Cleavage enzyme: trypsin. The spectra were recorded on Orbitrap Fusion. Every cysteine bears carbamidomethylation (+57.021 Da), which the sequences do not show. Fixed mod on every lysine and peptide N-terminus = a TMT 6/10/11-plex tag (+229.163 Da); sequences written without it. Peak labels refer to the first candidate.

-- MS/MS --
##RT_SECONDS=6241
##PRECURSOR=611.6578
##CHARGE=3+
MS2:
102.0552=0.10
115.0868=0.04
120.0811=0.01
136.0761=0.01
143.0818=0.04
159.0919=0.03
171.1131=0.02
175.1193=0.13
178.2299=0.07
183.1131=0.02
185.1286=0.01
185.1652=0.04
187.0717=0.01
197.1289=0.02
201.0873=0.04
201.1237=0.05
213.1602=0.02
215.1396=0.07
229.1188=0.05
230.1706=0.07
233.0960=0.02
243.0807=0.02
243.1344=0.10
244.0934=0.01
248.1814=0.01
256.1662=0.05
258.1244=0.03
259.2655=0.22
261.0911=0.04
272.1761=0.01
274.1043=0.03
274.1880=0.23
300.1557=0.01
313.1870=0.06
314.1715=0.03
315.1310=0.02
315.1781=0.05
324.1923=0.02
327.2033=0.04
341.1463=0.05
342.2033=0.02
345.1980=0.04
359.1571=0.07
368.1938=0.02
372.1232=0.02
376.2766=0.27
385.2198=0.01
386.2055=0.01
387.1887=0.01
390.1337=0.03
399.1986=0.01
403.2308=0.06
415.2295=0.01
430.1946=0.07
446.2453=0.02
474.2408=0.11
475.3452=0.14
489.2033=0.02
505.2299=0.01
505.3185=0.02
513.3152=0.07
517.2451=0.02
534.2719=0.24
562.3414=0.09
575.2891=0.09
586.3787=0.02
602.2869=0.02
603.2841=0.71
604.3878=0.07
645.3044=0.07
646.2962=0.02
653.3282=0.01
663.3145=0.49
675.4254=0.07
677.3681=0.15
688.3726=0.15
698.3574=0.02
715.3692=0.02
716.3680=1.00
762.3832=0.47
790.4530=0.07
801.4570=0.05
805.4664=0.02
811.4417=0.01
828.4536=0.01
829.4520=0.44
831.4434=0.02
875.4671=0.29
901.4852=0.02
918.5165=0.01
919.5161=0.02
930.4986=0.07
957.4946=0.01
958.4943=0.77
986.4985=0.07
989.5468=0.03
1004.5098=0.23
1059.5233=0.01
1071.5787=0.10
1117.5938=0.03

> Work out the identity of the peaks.
102.0552 is Imm-E; 175.1193 is y1; 185.1652 is int(LV-CO); 201.1237 is int(VE-CO); 213.1602 is int(LV); 215.1396 is int(EL-CO); 229.1188 is int(VE); 230.1706 is cleaved tag; 233.0960 is int(EM-CO); 243.0807 is int(EM-H2O); 243.1344 is int(EL); 261.0911 is int(EM); 274.1880 is y2; 324.1923 is int(ELV-H2O); 342.2033 is int(ELV); 345.1980 is b1; 372.1232 is int(EME-H2O); 385.2198 is y3-H2O; 386.2055 is y3-NH3; 390.1337 is int(EME); 403.2308 is y3; 446.2453 is a2; 474.2408 is b2; 489.2033 is int(VEME); 517.2451 is y4-NH3; 534.2719 is y4; 575.2891 is a3; 603.2841 is b3; 645.3044 is y5-H2O; 663.3145 is y5; 688.3726 is a4; 698.3574 is b4-H2O; 716.3680 is b4; 762.3832 is y6; 801.4570 is a5; 811.4417 is b5-H2O; 829.4520 is b5; 875.4671 is y7; 930.4986 is a6; 958.4943 is b6; 986.4985 is y8-H2O; 1004.5098 is y8; 1071.5787 is b7; 1117.5938 is y9

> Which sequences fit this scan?
DEELLELVEMEVR
Estimated probability: 99%